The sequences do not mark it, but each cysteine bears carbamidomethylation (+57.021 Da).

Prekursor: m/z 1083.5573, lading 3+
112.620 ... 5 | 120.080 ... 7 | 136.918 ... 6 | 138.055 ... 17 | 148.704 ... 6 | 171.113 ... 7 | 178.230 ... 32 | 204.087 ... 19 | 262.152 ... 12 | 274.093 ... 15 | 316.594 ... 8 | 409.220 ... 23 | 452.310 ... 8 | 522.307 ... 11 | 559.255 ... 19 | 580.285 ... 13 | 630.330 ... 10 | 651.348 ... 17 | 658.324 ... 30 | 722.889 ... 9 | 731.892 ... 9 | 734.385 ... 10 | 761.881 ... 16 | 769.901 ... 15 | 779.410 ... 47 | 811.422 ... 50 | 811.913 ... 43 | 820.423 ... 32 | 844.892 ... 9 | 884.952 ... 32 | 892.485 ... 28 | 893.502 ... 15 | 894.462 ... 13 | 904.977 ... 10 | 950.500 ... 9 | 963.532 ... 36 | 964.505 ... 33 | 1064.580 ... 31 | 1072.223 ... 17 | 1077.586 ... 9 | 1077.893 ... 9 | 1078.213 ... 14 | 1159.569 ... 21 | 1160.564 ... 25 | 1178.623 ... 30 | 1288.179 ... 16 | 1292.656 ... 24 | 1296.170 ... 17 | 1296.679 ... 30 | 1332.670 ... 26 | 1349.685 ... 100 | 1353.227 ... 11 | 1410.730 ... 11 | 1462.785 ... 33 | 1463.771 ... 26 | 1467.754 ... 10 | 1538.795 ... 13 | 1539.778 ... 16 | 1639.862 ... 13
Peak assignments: [(120.08, "immonium F"), (171.11, "b2"), (262.15, "y2"), (409.22, "y3"), (522.31, "y4"), (630.33, "a6"), (651.35, "y5"), (658.32, "b6"), (722.89, "y13-H2O++"), (731.89, "y13++"), (734.39, "b14++"), (769.90, "b15++"), (779.41, "y6"), (811.42, "b16-H2O++"), (811.91, "b16-NH3++"), (820.42, "b16++"), (884.95, "b17-H2O++"), (892.49, "y7"), (950.50, "b18++"), (963.53, "y8"), (1064.58, "y9"), (1077.89, "precursor-NH3+++"), (1178.62, "b11"), (1292.66, "y11"), (1296.17, "y24++"), (1296.68, "y24++ isotope"), (1332.67, "y12-NH3"), (1349.69, "y12"), (1462.79, "y13"), (1467.75, "b14"), (1538.80, "b15"), (1539.78, "y28++"), (1639.86, "b16")]
Putative IDs: {"VAVCDIPPRGLSMAATFIGNNTAIQELFSR": "near certain"}
Modified residues: only the fixed ones
Mass error: +0.6 ppm
Order not shown by the fragments: V1-A2, V3-I6, P7-L11, S12-A14, S29-R30

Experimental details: Protein cleavage by trypsin. Spectra from Orbitrap Fusion Lumos, fragmentation method HCD.